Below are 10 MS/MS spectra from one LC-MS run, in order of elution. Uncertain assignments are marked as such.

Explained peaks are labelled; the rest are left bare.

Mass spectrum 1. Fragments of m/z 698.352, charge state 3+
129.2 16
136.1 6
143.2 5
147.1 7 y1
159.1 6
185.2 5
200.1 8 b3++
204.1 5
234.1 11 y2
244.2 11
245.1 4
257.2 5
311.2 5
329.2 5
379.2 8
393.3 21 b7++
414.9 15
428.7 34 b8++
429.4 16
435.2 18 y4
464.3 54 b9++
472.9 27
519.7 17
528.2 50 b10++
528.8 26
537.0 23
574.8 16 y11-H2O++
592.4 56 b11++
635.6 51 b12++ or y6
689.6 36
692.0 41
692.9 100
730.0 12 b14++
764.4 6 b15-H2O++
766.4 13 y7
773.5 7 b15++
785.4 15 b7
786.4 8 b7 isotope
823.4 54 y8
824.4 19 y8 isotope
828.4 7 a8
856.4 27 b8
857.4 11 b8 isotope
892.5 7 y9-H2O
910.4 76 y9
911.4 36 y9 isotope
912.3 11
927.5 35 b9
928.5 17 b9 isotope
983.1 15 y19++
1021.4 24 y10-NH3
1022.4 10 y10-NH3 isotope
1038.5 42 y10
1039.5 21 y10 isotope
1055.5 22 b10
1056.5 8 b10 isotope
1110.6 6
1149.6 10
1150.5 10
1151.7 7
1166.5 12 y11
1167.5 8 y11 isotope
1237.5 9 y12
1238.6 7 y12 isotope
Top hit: KNRSDIAAAQQSGMSLSNSK, 99%
From protein: Septin 8 (Septin8, B1AQZ0)
Protein positions: 428-447
Organism: Mus musculus

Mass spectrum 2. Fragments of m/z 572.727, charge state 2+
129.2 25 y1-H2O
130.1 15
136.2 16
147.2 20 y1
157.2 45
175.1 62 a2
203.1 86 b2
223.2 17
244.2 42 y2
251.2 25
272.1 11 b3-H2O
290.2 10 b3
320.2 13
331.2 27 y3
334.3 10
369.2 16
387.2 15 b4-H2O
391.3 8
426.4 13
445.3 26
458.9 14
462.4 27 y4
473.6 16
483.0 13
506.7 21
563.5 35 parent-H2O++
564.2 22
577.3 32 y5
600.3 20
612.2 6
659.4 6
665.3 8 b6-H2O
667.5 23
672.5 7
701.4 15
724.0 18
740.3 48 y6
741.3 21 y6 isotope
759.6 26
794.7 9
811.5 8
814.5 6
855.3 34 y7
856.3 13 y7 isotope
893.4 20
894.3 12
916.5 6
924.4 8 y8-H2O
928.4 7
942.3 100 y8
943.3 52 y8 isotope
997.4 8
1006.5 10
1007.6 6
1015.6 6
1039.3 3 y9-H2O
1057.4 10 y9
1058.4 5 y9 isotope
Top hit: SDSDYDMSPK, 99%
From protein: 3',5'-cyclic-AMP phosphodiesterase 4A (Pde4a, O89084)
Protein positions: 145-154
Organism: Mus musculus

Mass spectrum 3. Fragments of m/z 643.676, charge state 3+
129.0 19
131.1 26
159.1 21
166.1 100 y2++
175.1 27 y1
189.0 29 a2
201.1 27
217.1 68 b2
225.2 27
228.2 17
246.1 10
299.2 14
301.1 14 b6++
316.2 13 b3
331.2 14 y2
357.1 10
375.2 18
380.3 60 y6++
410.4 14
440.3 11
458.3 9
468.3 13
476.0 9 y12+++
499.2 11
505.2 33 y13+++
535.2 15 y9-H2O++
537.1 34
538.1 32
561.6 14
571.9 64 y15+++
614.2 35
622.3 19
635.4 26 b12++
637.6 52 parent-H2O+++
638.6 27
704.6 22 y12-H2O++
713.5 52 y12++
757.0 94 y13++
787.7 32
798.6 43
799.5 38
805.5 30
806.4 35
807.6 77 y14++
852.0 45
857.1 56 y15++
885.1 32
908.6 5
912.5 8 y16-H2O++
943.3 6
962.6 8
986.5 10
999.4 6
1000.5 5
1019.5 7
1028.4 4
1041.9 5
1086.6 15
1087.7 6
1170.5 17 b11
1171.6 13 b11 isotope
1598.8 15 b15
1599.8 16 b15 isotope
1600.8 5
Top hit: SEVTSPIQRGDVTIDRR, 99%
From protein: Pleckstrin homology domain containing, family A member 5 (Plekha5, E9Q6H8)
Protein positions: 570-586
Organism: Mus musculus

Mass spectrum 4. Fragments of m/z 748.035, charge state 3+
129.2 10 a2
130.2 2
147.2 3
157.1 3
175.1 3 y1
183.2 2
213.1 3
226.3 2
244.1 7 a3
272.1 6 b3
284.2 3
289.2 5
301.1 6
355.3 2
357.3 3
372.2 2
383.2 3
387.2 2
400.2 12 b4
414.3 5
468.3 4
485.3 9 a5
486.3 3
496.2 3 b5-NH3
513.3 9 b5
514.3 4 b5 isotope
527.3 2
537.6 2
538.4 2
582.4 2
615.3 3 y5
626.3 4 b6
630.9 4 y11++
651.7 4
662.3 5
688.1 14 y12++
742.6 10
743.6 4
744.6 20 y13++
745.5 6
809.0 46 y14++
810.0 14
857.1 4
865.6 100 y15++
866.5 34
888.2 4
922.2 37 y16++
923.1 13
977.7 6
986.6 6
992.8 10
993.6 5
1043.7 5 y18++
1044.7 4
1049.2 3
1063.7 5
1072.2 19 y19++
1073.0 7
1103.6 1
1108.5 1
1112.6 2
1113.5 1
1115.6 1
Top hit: VGDQIIEINGESTRDMTHAR, 99%

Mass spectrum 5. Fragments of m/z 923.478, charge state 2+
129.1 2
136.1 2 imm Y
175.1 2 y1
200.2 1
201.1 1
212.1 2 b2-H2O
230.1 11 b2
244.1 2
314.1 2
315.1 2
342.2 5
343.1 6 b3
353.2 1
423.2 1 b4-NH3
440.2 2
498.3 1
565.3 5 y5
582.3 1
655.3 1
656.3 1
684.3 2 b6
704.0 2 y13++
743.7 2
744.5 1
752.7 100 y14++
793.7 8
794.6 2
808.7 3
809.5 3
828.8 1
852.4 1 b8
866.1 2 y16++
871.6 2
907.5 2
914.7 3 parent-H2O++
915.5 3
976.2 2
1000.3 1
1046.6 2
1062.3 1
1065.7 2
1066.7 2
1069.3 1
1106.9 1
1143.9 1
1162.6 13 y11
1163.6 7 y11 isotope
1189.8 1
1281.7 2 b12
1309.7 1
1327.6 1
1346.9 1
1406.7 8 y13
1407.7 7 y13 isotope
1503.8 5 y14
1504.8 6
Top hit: DNLPPFPASVKDGYAVR, 99%
From protein: Gephyrin (Gphn, Q8BUV3)
Protein positions: 396-412
Organism: Mus musculus

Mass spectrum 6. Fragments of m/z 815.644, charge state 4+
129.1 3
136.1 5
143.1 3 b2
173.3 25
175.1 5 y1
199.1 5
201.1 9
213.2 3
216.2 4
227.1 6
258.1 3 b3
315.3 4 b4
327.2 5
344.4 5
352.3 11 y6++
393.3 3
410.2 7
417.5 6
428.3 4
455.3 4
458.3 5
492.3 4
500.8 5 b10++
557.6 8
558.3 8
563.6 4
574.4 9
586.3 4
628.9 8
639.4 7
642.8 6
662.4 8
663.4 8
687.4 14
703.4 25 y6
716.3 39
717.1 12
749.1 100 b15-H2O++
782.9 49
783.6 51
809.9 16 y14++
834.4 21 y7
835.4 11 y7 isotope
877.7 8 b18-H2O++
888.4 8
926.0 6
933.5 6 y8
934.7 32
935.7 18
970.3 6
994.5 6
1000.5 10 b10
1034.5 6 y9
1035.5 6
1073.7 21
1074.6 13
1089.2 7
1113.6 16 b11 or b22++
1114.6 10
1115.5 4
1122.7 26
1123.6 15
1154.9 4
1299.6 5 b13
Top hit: AADGPGDRFIIGESQAGEQPTQTVMPGQVM[+15.9949]R, 55% / AADGPGDRFIIGESQAGEQPTQTVM[+15.9949]PGQVMR, 35%
From protein: Gephyrin (Gphn, Q8BUV3)
Protein positions: 413-443
Organism: Mus musculus

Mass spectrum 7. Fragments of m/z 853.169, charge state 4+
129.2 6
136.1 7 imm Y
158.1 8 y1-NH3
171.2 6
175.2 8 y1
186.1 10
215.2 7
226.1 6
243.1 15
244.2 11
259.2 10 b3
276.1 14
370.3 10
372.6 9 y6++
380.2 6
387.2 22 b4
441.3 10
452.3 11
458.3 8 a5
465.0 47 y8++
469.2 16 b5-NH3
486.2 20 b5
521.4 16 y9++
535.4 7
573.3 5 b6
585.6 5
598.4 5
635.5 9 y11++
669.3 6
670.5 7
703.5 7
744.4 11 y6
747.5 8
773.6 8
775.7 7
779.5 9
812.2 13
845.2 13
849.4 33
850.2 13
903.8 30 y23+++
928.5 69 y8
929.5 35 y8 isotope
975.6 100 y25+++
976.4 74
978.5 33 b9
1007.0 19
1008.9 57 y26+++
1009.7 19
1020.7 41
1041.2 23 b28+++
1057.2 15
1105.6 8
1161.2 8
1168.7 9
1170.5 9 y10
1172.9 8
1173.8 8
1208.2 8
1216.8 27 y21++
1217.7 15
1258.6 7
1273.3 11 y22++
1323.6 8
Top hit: SGNQVSEYISNTFLDKQNDVEIPSPTQKDR, 90%
From protein: Phosphodiesterase (Pde4b, B1AWC9)
Protein positions: 267-296
Organism: Mus musculus

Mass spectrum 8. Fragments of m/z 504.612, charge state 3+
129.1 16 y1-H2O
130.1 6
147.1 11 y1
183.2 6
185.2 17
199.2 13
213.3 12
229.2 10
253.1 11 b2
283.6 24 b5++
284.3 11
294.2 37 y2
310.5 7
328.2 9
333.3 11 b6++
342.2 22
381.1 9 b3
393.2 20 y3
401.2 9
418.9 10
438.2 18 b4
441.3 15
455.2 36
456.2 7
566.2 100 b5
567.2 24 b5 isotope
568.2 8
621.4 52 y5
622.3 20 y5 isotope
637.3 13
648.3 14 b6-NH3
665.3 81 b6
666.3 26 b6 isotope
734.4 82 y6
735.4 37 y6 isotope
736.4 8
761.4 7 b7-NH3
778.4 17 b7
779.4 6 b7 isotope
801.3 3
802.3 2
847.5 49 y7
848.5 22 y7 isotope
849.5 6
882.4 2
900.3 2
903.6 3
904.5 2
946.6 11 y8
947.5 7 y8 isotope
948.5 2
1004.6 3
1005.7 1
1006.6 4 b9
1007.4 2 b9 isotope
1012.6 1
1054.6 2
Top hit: HDQGQVLLDIVFK, 99%
From protein: Tyrosine-protein phosphatase non-receptor type 4 (Ptpn4, Q9WU22)
Protein positions: 48-60
Organism: Mus musculus

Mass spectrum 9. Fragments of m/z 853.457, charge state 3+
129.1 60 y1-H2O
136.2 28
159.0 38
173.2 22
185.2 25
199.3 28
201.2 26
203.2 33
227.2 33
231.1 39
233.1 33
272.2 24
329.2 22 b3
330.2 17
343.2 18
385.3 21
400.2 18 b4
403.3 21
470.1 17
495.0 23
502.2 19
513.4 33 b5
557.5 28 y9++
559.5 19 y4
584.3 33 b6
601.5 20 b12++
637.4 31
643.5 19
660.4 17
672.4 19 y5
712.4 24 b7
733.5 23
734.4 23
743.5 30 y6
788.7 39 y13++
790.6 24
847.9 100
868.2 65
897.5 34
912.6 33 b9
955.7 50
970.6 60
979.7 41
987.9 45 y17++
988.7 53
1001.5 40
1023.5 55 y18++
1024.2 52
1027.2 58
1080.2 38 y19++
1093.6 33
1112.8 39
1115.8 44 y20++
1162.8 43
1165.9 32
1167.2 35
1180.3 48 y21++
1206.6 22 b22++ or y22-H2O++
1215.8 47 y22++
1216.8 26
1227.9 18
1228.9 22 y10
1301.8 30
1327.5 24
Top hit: KAEALAQISAAFEDLEQALQQRK, 99%
From protein: Tripartite motif-containing protein 3 (Trim3, Q9R1R2)
Protein positions: 194-216
Organism: Mus musculus

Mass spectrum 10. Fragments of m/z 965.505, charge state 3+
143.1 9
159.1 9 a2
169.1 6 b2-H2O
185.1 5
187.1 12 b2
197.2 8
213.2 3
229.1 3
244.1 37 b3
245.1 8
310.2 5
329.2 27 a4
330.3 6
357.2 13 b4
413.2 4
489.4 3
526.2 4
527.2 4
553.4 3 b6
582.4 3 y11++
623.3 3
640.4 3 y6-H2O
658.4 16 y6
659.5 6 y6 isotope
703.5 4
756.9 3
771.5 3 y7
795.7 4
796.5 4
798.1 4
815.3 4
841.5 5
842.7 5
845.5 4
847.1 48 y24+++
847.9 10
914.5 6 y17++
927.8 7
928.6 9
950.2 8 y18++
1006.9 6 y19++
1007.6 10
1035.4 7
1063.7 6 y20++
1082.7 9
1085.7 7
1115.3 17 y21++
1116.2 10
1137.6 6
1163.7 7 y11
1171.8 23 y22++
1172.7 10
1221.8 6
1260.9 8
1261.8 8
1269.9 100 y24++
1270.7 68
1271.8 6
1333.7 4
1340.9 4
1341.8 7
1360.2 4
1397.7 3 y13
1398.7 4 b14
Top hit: SVGIPVLCLNATDDVFSPSHAIPIETAK, 99%
From protein: Phospholipase ABHD3 (Abhd3, Q91ZH7)
Protein positions: 333-360
Organism: Mus musculus

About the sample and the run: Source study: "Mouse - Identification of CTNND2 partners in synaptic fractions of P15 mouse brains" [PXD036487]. This one is from Mus musculus. Sample conditions: strain: Swiss; material: brain synaptic membrane fraction; time: postnatal day 15. Proteins were digested with trypsin. The spectra come from Orbitrap Fusion, and fragmentation was by HCD. Fragment m/z values are accurate only to about 0.5.